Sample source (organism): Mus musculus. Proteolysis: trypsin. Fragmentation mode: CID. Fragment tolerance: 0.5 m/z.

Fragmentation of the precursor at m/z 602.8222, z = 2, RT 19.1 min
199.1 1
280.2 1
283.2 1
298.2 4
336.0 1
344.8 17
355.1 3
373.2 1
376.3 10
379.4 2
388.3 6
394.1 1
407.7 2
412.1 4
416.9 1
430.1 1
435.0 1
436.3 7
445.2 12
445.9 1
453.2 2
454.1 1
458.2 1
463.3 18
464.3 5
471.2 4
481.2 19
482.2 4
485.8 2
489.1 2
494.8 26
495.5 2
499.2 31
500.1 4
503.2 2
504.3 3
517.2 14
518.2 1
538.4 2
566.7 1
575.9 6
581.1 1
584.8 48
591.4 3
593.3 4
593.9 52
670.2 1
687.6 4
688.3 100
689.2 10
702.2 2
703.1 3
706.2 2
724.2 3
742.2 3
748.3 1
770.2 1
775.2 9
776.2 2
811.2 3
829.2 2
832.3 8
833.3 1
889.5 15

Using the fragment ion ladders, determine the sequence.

With m/z 602.8222 and charge 2+, the precursor has a neutral mass of 1203.630 Da.

The y series is read from the C-terminus and starts from water plus a proton (19.018):
y1 376.3: +357.3 = K(+229.16)
y2 463.3: +87.0 = S
y3 591.4: +128.1 = Q
y4 688.3: +96.9 = P
y5 775.2: +86.9 = S
y6 832.3: +57.1 = G
y7 889.5: +57.2 = G
Final y -> MH+: 315.1 = a gap that may be E + W (this step gives no order)

b series, N-terminal end first, starting from the mass of a proton (1.007):
b 517.2: +516.2 = an open gap
b 742.2: +225.0 = a gap that may be P + Q (this step gives no order)
b 829.2: +87.0 = S
Interval from the last b ion to the full peptide (MH+ less H2O): 357.4 = K(+229.16)

Combined: {315.1}GGSPQSK(tmt). These steps give only the mass of each gap.

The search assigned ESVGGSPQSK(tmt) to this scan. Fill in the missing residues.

The gap of 315.1 is ESV, calculated 315.143.
The whole peptide comes to 1203.630 Da, against 1203.630 measured.

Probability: 99%
Labelled peaks: 298.2 b3-H2O | 355.1 b4-H2O | 376.3 y1 | 388.3 y5++ | 412.1 b5-H2O | 445.2 y2-H2O or y7++ | 463.3 y2 | 464.3 y2 M+1 | 485.8 y8-H2O++ | 494.8 y8++ | 499.2 b6-H2O | 500.1 b6-H2O M+1 | 517.2 b6 | 518.2 b6 M+1 | 591.4 y3 | 593.9 prec-H2O++ | 688.3 y4 | 689.2 y4 M+1 | 742.2 b8 | 775.2 y5 | 776.2 y5 M+1 | 811.2 b9-H2O | 829.2 b9 | 832.3 y6 | 833.3 y6 M+1 | 889.5 y7